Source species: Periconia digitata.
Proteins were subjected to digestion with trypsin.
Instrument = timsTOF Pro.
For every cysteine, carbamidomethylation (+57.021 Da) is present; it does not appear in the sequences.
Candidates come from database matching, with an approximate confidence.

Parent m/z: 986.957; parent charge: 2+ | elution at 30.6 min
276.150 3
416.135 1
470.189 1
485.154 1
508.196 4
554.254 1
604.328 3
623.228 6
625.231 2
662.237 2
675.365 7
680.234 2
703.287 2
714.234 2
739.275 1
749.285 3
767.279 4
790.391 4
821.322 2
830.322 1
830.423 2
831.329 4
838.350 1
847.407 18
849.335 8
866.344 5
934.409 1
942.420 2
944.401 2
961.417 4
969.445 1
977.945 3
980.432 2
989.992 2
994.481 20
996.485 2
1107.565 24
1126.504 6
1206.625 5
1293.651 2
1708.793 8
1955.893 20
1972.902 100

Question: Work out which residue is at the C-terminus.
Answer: Lysine (K).

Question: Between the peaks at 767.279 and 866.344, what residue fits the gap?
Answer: The residue matching the gap of 99.065 is valine (V), residue mass 99.068.

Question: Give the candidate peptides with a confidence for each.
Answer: TYNEDGSVLFGDANTIEK
Estimated probability: 99%
Also possible: none

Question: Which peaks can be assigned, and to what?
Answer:
mz,ion
1972.90,precursor
1107.57,y10
994.48,y9
847.41,y8
1708.79,y16
849.34,b8-NH3
675.37,y6
623.23,b5
1126.50,b10
866.34,b8
1206.63,y11
508.20,b4
767.28,b7
790.39,y7
961.42,b9-H2O
604.33,y5
977.95,precursor-H2O²⁺
276.15,y2
662.24,b6-H2O
1293.65,y12
838.35,a8

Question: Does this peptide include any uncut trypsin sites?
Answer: It has none.

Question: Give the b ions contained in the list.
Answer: b4, b5, b7, b8 and b10.

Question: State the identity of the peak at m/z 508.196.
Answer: m/z 508.196 = b4; the first 4 residues (TYNE), charge 1+.